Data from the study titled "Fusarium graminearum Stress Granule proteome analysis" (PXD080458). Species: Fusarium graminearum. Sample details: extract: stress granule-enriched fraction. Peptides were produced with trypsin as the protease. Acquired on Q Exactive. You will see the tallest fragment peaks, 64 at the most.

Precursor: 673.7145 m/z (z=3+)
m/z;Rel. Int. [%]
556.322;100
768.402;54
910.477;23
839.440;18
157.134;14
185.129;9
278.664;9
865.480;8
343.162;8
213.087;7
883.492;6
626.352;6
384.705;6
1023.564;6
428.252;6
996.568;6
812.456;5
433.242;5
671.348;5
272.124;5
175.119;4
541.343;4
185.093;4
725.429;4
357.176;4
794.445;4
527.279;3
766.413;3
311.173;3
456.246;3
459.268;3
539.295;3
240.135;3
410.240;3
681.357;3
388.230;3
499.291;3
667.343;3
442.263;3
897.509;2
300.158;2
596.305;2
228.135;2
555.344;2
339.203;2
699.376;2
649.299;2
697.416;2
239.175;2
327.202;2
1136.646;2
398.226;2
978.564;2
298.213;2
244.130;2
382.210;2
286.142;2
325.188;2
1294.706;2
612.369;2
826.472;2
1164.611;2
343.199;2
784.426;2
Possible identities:
* ALDGVAVVSALIAAPDPAAAAR, probability 0.99
Calculated monoisotopic mass: 2018.1160 Da
Explained intensity: 86%
Bond coverage: 18 of 21
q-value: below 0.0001
Protein: Uncharacterized protein (FUG_LOCUS122103, A0A4E9DQ92)
Protein positions: 661-682
Precursor neutral mass: 2018.122 Da
Ions assigned: 157.134 (a2); 175.119 (y1); 185.093 (int(PD-CO)); 185.129 (b2); 213.087 (int(PD)); 228.135 (int(GVA)); 240.135 (int(AAP)); 272.124 (int(DGV)); 278.664 (y6^2+); 286.142 (int(LDG)); 298.213 (int(ALI)); 300.158 (b3); 311.173 (int(PAAA)); 327.202 (int(GVAV)); 343.162 (int(DGVA)); 357.176 (b4); 382.210 (int(PAAAA)); 384.705 (y8^2+); 388.230 (y4); 428.252 (a5); 456.246 (b5); 459.268 (y5); 499.291 (a6); 527.279 (b6); 539.295 (y6-NH3); 556.322 (y6); 626.352 (b7); 671.348 (y7); 768.402 (y8); 794.445 (b9-H2O); 812.456 (b9); 839.440 (y9); 865.480 (b10-H2O); 883.492 (b10); 910.477 (y10); 978.564 (b11-H2O); 996.568 (b11); 1023.564 (y11); 1136.646 (y12); 1294.706 (y14)